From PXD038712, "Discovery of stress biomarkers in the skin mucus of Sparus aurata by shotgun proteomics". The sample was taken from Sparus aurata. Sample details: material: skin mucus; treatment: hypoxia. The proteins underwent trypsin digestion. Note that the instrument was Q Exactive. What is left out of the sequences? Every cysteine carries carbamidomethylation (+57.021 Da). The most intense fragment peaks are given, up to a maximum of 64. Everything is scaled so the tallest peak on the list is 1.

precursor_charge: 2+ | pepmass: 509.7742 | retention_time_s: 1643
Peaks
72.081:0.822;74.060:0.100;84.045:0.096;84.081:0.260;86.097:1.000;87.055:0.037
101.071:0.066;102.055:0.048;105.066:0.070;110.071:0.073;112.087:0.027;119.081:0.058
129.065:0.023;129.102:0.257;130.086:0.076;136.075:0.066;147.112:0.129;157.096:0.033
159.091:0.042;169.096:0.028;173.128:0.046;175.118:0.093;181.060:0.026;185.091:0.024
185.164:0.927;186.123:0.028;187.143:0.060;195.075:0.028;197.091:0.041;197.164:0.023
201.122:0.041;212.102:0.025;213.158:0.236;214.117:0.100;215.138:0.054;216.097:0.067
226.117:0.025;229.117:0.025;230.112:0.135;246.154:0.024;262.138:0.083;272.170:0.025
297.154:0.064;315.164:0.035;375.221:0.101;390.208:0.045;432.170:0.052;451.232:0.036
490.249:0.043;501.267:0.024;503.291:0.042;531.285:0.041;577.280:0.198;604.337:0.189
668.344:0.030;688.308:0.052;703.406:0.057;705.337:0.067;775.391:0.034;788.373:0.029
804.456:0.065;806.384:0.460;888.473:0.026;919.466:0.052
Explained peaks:
72.08	V immonium
74.06	T immonium
84.05	Q-NH3 immonium
84.08	K-NH3 immonium
86.10	L/I immonium
101.07	Q immonium
129.10	y1-H2O
130.09	y1-NH3
147.11	y1
185.16	a2
187.14	int. IT-CO
201.12	int. DL-CO
212.10	int. TQ-H2O
213.16	b2
215.14	int. IT
216.10	int. QS
229.12	int. DL
230.11	int. TQ
262.14	y2
375.22	y3
432.17	int. TQSD
451.23	y8-H2O^2+
490.25	y4
577.28	y5
688.31	y6-NH3
705.34	y6
788.37	y7-H2O
806.38	y7
919.47	y8
Candidate: VITQSDLDK, probability 99%
Modifications: none
Calculated monoisotopic mass: 1017.5342 Da
Explained intensity: 77%
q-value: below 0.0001
Species: Sparus aurata
Likely co-fragmented peptide: VNTVTITNR (2+, m/z 509.29): y1 175.12, b2 214.12, b3 315.16, y3 390.21, y4 503.29, y5 604.34, y6 703.41, y7 804.46